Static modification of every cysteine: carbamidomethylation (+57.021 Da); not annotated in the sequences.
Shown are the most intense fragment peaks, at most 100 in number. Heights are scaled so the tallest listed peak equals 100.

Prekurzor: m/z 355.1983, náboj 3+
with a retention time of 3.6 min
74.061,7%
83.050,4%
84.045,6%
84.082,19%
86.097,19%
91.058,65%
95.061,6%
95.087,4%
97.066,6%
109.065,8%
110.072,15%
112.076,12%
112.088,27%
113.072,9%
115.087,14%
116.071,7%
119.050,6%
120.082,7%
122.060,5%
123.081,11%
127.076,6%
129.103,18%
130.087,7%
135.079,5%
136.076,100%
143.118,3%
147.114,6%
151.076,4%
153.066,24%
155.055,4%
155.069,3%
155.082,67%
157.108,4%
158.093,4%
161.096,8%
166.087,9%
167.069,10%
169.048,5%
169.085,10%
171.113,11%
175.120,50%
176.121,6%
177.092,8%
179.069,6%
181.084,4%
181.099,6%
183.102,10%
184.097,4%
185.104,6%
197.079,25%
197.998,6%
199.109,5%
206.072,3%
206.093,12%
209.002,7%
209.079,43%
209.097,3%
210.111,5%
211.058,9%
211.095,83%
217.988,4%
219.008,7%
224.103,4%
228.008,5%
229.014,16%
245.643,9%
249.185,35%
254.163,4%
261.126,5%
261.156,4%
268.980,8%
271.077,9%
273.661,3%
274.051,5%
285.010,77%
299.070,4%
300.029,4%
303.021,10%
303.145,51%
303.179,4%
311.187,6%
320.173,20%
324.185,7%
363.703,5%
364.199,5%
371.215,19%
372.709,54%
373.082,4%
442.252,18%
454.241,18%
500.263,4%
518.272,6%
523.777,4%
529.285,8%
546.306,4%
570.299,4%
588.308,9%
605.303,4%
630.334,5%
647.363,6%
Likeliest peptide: YRPTSAGRR (confident)
Modifications: none; Molecular formula: C44H74N18O13; Precursor error: +4.5 ppm; Bond coverage: 5 of 8; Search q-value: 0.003; Protein: Large ribosomal subunit protein uL2 (rplB, A0A0K2GAK5); Residues: 6-14; Taxon: Nitrospira moscoviensis; Specificity: one end was not made by the enzyme
Peak identities: {"175.12": "y1", "546.31": "y5", "273.66": "y5²⁺", "647.36": "y6", "324.19": "y6²⁺", "372.71": "y7²⁺", "320.17": "b2", "518.27": "b4", "605.30": "b5", "157.11": "y1-H2O", "158.09": "y1-NH3", "371.22": "y3-NH3", "442.25": "y4-NH3", "529.29": "y5-NH3", "630.33": "y6-NH3", "363.70": "y7-H2O²⁺", "364.20": "y7-NH3²⁺", "303.15": "b2-NH3", "500.26": "b4-H2O", "570.30": "int PTSAGR", "74.06": "imm. T", "112.09": "imm. R-NH3", "136.08": "imm. Y", "176.12": "y1 13C"}

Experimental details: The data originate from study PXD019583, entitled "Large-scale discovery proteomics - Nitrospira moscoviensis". Sample source (organism): Nitrospira moscoviensis. Experimental condition: strain: M-1; genome: NZ_CP011801.1; material: cells; medium: NOB mineral salts medium with nitrite; setting: membrane bioreactor, steady state; extract: membrane protein fraction (DDM solubilised). The protease here was trypsin. Mass spectrometer used: Q Exactive.